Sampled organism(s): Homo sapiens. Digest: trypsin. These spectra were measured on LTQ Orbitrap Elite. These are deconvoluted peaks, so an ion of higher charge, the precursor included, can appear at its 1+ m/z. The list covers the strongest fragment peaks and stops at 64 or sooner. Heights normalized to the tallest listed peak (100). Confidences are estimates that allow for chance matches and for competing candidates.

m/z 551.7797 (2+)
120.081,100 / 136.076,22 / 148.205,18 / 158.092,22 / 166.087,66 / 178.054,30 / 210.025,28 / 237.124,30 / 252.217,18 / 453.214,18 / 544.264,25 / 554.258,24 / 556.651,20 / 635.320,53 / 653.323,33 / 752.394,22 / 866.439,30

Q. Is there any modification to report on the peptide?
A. None.

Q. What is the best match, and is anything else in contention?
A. SDHLTVVNAF (confidence 99%)

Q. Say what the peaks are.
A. 120.081 = imm. F; 166.087 = y1; 237.124 = y2; 453.214 = b4; 554.258 = b5; 635.320 = b6-H2O; 653.323 = b6; 752.394 = b7; 866.439 = b8